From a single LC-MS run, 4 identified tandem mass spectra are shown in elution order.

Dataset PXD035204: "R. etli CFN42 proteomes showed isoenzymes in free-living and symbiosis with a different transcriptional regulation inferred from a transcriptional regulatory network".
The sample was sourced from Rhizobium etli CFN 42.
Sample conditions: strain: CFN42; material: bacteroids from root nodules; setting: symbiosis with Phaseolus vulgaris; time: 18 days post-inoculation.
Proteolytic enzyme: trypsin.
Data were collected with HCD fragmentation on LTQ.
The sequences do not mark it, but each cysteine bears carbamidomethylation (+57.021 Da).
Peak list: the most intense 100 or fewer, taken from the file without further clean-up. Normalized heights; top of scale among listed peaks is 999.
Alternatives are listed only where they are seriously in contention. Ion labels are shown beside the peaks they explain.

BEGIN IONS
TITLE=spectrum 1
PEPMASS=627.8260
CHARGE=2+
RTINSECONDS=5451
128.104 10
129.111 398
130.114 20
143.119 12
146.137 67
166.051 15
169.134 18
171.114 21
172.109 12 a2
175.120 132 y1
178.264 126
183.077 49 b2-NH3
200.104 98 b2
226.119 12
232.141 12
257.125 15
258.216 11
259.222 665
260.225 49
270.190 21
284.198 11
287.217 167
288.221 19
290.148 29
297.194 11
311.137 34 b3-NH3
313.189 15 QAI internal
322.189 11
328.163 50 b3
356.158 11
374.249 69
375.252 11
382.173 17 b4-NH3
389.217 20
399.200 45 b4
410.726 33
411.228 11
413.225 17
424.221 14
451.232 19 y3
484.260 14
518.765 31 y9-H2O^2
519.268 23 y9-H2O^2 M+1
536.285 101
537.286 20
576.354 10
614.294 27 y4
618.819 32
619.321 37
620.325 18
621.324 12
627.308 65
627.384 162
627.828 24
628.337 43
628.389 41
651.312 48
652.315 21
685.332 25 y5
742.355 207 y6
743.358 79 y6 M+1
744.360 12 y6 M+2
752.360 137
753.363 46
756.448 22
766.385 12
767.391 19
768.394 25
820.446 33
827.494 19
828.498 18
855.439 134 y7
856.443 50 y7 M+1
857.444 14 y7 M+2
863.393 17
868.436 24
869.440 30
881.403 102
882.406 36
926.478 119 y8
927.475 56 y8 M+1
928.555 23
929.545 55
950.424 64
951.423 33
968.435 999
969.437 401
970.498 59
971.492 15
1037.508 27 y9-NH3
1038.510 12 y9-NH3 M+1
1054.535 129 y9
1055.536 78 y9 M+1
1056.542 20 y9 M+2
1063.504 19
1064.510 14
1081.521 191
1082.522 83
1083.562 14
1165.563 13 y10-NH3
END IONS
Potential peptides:
  AQQAIGAYFER as its M+1 isotope - 0.90
Elemental formula: C56H84N16O17; Bond coverage: 8 of 10

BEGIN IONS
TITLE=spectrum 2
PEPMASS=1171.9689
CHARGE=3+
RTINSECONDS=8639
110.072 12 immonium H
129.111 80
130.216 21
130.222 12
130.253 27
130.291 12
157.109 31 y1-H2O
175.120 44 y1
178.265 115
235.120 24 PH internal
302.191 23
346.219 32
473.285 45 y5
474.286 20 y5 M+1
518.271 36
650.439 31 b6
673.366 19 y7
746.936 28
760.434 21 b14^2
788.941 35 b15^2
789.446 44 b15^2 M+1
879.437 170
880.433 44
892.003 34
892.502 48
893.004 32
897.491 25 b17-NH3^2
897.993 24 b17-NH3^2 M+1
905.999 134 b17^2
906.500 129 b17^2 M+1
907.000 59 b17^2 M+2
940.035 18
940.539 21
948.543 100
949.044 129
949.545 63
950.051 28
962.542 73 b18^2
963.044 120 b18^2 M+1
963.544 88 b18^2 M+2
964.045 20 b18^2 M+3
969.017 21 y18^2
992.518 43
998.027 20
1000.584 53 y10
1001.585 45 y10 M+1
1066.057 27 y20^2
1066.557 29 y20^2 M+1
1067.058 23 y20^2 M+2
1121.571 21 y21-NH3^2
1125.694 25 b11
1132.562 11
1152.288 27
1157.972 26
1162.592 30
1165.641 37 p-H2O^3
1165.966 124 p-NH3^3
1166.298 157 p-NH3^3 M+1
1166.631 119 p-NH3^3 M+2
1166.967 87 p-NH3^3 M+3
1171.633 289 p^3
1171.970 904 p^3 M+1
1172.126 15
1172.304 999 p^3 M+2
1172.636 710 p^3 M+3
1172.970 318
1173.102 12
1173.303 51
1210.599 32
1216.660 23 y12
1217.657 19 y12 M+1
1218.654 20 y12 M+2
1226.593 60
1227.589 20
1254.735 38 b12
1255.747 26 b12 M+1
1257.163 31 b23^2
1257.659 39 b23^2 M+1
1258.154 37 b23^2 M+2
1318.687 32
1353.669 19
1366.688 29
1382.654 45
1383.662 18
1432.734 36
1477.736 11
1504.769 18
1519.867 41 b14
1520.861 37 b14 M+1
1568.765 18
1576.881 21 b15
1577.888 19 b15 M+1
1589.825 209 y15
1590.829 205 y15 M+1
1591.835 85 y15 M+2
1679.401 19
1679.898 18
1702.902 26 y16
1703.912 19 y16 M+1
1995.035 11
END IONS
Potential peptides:
  RPIAVLPLGAHEQHGPHLPFETDTLIAEGIAGR as its M+1 isotope - 0.90
Elemental formula: C158H250N46O45; Bond coverage: 13 of 32

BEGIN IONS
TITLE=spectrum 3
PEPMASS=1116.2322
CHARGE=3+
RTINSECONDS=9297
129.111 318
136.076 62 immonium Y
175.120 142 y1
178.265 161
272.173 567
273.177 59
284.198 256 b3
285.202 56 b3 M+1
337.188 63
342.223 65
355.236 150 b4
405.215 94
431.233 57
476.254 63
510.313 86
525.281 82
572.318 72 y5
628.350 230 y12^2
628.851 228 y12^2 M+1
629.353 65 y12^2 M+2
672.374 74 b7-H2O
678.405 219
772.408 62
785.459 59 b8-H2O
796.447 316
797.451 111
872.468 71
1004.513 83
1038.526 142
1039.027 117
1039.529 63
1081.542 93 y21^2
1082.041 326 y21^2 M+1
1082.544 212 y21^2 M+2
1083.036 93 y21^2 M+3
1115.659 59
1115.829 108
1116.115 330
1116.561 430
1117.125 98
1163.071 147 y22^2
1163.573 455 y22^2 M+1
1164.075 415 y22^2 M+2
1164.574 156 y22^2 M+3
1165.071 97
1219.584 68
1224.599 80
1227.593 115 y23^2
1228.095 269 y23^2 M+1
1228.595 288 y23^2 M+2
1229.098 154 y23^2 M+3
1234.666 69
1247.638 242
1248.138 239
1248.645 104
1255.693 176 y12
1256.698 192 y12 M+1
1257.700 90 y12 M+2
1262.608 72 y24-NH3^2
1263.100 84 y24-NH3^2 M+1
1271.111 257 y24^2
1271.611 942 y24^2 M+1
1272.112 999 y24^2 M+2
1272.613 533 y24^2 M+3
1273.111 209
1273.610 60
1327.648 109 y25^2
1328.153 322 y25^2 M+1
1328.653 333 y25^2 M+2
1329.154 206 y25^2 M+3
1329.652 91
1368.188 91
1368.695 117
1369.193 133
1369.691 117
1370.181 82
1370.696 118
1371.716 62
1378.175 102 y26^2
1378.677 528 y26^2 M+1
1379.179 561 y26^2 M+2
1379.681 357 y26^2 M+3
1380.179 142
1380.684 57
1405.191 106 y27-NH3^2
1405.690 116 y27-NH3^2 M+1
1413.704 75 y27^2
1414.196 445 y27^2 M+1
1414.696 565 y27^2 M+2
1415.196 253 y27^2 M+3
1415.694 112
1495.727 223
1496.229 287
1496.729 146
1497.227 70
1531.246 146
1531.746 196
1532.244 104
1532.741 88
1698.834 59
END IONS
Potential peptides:
  GLIAYATLSEYSSNMSLATDGGQTAIRPSNVR as its M+3 isotope - 0.99
Elemental formula: C142H231N41O50S; Bond coverage: 12 of 31

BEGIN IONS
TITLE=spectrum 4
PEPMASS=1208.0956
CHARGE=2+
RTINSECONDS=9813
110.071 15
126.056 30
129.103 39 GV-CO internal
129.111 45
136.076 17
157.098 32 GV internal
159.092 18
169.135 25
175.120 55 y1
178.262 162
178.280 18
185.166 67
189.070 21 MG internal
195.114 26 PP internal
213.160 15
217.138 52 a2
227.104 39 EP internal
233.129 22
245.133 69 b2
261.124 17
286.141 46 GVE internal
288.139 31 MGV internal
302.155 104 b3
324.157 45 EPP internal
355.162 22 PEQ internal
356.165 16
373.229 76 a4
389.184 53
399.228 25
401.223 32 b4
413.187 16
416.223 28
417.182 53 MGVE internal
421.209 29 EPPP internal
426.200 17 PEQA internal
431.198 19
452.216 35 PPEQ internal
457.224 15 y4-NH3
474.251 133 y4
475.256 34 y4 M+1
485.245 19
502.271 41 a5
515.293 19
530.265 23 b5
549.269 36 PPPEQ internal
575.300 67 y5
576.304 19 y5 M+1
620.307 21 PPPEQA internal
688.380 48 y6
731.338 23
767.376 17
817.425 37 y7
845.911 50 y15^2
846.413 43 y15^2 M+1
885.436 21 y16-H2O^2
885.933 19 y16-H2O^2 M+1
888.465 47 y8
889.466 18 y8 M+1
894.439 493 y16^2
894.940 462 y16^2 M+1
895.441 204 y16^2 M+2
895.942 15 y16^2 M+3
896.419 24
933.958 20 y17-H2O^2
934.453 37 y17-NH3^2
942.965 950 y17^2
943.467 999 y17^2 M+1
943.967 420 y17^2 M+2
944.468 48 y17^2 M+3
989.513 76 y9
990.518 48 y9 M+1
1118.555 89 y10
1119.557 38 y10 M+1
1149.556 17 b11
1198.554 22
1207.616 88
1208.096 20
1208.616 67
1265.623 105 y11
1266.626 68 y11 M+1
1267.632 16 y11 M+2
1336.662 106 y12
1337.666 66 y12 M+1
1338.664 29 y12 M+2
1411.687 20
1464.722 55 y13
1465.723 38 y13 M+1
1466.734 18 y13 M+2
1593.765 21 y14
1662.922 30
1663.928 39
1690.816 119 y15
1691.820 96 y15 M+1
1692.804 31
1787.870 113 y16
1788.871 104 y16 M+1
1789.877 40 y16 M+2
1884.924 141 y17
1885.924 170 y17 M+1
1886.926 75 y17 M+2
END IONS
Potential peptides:
  LMGVEPPPEQAFETAELTPMAR as its M+1 isotope - 0.99
Elemental formula: C106H168N26O34S2; Bond coverage: 18 of 21